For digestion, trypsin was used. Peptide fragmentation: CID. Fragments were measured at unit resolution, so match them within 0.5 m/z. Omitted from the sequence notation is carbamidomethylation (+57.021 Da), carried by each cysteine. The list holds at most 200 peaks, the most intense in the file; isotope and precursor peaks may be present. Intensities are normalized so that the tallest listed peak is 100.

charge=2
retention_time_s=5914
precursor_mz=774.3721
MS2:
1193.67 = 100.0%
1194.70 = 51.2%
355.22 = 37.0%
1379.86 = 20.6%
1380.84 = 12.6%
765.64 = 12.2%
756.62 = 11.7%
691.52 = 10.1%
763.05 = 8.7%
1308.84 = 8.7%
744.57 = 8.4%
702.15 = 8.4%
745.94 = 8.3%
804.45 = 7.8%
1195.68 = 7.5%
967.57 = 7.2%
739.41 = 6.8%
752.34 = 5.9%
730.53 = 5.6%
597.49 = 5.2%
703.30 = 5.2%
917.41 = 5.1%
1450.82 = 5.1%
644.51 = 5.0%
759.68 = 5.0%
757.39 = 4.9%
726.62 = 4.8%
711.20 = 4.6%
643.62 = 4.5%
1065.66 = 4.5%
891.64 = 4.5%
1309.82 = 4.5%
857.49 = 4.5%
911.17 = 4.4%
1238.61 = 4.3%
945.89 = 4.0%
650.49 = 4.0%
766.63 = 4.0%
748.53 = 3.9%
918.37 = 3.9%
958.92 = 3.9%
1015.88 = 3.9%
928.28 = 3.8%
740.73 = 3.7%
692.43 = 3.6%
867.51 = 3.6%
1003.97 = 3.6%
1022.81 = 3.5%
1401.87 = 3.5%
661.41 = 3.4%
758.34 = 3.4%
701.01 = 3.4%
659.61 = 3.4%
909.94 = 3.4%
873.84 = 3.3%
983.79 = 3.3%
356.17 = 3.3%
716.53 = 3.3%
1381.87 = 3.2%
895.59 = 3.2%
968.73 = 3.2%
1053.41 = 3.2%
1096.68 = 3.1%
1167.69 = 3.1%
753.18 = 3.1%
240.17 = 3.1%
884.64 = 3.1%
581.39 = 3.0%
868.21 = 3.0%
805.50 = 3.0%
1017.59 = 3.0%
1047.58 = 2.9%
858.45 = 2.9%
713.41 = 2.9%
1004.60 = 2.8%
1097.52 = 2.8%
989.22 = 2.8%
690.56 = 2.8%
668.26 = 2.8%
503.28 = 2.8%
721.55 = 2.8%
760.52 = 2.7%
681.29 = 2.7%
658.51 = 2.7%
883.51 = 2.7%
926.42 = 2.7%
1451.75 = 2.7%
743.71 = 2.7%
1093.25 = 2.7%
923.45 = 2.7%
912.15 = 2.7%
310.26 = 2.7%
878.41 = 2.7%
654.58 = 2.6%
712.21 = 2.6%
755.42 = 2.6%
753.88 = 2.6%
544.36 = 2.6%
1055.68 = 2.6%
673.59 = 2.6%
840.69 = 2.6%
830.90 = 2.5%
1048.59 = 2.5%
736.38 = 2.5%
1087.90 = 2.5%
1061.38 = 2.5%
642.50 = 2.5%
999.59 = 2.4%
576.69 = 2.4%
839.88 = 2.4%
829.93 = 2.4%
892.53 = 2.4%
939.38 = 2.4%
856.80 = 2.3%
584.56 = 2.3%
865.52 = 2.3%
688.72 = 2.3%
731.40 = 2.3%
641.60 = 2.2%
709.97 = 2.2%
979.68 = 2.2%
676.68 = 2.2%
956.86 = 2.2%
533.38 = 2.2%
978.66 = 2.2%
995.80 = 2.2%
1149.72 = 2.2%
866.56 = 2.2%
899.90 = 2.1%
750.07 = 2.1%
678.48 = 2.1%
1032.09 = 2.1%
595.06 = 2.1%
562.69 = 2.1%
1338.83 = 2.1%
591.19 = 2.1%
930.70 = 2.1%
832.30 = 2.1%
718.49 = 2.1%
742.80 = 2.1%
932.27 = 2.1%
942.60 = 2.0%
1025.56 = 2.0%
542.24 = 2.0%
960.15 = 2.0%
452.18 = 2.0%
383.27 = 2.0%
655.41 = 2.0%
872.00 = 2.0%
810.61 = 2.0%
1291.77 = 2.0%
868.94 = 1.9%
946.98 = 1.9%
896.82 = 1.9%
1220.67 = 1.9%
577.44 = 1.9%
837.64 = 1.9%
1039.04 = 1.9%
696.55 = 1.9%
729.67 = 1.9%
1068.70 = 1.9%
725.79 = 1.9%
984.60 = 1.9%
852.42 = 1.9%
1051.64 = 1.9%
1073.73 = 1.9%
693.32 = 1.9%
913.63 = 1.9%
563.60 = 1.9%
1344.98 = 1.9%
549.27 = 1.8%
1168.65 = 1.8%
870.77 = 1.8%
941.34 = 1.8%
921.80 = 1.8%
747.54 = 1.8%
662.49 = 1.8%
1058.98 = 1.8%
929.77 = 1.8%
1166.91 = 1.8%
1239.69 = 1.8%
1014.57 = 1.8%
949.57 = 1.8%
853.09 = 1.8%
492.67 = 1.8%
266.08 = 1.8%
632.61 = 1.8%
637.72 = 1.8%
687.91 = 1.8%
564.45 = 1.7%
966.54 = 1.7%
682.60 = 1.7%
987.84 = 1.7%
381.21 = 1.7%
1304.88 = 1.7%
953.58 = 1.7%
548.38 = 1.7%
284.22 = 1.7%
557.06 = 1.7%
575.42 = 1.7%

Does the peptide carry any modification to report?
Negative.

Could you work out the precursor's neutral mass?
In daltons, 1546.730, from (m/z − 1.00728) × 2.

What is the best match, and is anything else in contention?
PAADPEYIFYAYK, 0.99

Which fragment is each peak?
ion	m/z
b3	240.17
y2	310.26
b4	355.22
b4 iso1	356.17
y4	544.36
b6	581.39
y5	691.52
y5 iso1	692.43
b7	744.57
prec-H2O^2+	765.64
b8	857.49
b8 iso1	858.45
y7	967.57
y7 iso1	968.73
b9	1004.60
y8	1096.68
b10-H2O	1149.72
b10	1167.69
b10 iso1	1168.65
y9	1193.67
y9 iso1	1194.70
b11	1238.61
b11 iso1	1239.69
y10	1308.84
y10 iso1	1309.82
y11	1379.86
y11 iso1	1380.84
b12	1401.87
y12	1450.82
y12 iso1	1451.75

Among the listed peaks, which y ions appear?
y2, y4, y5, y7, y8, y9, y10, y11 and y12.

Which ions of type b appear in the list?
b3, b4, b6, b7, b8, b9, b10, b11 and b12.

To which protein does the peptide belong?
Probable quinol oxidase subunit 2 (qoxA, Q99V36), residues 265 to 277.

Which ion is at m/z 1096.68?
The peak at m/z 1096.68 is y8: the last 8 residues (EYIFYAYK), charge 1+.